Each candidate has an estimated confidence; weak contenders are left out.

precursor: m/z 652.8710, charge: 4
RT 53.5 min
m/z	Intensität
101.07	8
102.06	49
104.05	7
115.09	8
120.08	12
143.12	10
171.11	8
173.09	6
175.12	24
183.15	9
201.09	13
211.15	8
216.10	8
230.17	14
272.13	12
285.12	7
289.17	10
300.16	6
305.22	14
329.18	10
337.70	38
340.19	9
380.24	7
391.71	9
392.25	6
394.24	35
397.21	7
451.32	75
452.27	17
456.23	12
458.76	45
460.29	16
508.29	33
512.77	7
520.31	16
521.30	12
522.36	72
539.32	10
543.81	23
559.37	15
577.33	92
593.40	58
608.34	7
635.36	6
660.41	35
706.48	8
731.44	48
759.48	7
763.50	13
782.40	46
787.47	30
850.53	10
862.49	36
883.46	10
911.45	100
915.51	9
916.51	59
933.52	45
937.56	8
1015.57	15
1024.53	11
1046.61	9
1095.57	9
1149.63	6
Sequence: [TMTpro]-SQGPLEVAEAAVSQSSGLAAK[TMTpro] - 99%
PTMs: a TMTpro tag on the N-terminus and a TMTpro tag on K21
Molecular formula: C100[13C]14H192N26[15N]4O38
Calculated monoisotopic mass: 2607.4365 Da
Precursor error: +7.0 ppm
Explained intensity: 42%
Bond coverage: 13 of 20
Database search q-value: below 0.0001
Source protein: Core histone macro-H2A.2 (Macroh2a2, Q8CCK0)
Precursor neutral mass: 2607.455 Da
Ions assigned: 451.32 = y1, 522.36 = y2, 593.40 = y3, 706.48 = y4, 763.50 = y5, 850.53 = y6, 937.56 = y7, 392.25 = b1, 520.31 = b2, 577.33 = b3, 787.47 = b5, 916.51 = b6, 1015.57 = b7, 272.13 = int AEA, 300.16 = int EVA, 329.18 = int AAVS, 340.19 = int PLE, 397.21 = int GPLE, 101.07 = immonium Q, 102.06 = immonium E, 305.22 = cleaved tag
Likely also present: [TMTpro]-FSNEEIAMATVTALR, charge 3, m/z 653.02; its peaks: 175.12 = y1, 460.29 = y4, 539.32 = b2, 660.41 = y6, 731.44 = y7, 782.40 = b4, 862.49 = y8, 911.45 = b5, 933.52 = y9, 1024.53 = b6, 1046.61 = y10, 1095.57 = b7

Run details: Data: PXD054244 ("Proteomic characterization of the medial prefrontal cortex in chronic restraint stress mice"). Organism(s): Mus musculus. The enzyme used for digestion was trypsin. Instrument for these spectra: Orbitrap Fusion Lumos.